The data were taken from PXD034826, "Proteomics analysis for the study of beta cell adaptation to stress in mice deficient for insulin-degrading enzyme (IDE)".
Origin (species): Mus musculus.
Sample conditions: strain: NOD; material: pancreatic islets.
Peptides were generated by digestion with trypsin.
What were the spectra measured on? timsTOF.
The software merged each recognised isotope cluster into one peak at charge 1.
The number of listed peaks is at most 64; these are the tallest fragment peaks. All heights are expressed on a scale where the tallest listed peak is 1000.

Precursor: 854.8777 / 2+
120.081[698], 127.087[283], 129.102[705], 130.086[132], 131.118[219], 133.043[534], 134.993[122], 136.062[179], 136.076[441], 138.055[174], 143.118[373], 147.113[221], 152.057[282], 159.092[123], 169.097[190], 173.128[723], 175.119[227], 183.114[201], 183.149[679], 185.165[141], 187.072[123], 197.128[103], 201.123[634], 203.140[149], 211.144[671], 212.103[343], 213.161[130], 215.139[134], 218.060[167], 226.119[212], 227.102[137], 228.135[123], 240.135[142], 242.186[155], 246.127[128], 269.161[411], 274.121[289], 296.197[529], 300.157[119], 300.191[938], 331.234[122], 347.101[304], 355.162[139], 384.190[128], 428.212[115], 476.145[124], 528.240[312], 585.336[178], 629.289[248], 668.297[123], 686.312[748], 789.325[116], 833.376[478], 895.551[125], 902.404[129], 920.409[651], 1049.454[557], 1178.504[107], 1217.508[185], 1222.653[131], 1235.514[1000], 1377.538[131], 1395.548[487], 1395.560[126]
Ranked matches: {"LSLC(+57.02)GEESFGTGSDHI": "high, 99%"}
Error: -0.1 ppm
From protein: Phosphoglucomutase-1 (Pgm1, Q9D0F9)
Cleavage: one end was not made by the enzyme
Fragment annotation: 1235.514 y12; 686.312 y7; 173.128 a2; 120.081 Imm-F; 920.409 y9; 201.123 b2; 1049.454 y10; 133.043 Imm-C(cam); 296.197 b3-18; 1395.548 y13; 833.376 y8; 269.161 y2; 528.240 y5; 347.101 internal C(+57.02)GE; 274.121 internal LC(+57.02); 629.289 y6; 183.114 b2-18; 1217.508 y12-18; 218.060 internal C(+57.02)G; 1377.538 y13-18; 902.404 y9-18; 384.190 y3; 246.127 internal LC(+57.02)-28; 476.145 internal C(+57.02)GEE; 187.072 internal GE; 668.297 y7-18; 789.325 b15^2+; 1178.504 y11